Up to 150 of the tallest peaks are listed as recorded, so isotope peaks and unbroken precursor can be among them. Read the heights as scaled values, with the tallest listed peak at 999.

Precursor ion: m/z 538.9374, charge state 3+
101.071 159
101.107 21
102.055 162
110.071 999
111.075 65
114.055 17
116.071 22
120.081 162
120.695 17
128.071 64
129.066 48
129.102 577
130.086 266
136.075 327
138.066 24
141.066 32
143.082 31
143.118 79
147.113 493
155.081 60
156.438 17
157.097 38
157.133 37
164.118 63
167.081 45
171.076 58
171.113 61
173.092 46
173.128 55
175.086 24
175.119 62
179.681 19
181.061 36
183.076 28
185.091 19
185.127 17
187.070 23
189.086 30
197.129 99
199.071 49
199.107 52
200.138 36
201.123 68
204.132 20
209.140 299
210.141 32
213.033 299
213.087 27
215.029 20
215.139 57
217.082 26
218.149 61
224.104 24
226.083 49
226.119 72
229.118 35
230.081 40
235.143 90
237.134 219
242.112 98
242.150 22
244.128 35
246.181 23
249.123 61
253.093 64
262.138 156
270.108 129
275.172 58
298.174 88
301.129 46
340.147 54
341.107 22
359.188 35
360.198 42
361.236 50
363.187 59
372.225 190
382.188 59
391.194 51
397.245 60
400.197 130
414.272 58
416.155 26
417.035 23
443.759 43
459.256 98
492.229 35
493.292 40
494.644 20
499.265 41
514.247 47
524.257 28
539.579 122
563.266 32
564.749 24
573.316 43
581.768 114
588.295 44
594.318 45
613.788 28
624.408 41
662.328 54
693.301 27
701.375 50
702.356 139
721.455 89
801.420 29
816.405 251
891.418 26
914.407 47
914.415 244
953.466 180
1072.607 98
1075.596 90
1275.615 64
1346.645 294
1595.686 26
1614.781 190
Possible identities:
#1 HVYVYHDLESPGAK | 99%
Mods: none; Molecular formula: C74H107N19O22; Monoisotopic mass: 1613.7838 Da; Mass error: +4.1 ppm; Explained intensity: 59%; Bond coverage: 12 of 13; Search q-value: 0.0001; Protein: X-ray repair cross-complementing protein 6 isoform X1 (xrcc6, A0AC58GUY6); Residues whose order the peaks leave open: H1-V2
Annotated peaks: 147.113 -> y(1), 218.149 -> y(2), 275.172 -> y(3), 372.225 -> y(4), 459.256 -> y(5), 588.295 -> y(6), 701.375 -> y(7), 816.405 -> y(8), 953.466 -> y(9), 237.134 -> b(2), 400.197 -> b(3), 499.265 -> b(4), 662.328 -> b(5), 914.415 -> b(7), 514.247 -> b(8)²⁺, 129.102 -> y(1)-H2O, 130.086 -> y(1)-NH3, 200.138 -> y(2)-H2O, 201.123 -> y(2)-NH3, 382.188 -> b(3)-H2O, 391.194 -> b(6)-H2O²⁺, 209.140 -> a(2), 1614.781 -> precursor, 101.071 -> int(GA-CO), 129.066 -> int(GA), 155.081 -> int(PG), 157.097 -> int(SP-CO), 167.081 -> int(SP-H2O), 185.091 -> int(SP), 189.086 -> int(ES-CO), 199.071 -> int(ES-H2O), 217.082 -> int(ES), 224.104 -> int(SPG-H2O), 226.119 -> int(PGA), 229.118 -> int(DL), 242.112 -> int(SPG), 253.093 -> int(HD), 301.129 -> int(YH), 416.155 -> int(YHD), 101.107 -> imm. K, 102.055 -> imm. E, 110.071 -> imm. H, 136.075 -> imm. Y, 111.075 -> imm. H 13C, 210.141 -> a(2) 13C

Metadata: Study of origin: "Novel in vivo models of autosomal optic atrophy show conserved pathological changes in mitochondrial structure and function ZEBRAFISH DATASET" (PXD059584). Species sampled: Danio rerio. Enzymatic digestion was performed using trypsin. The mass spectrometer used for acquisition was Q Exactive. Multiply charged fragments may be listed at their singly charged m/z, since the data were charge-deconvoluted.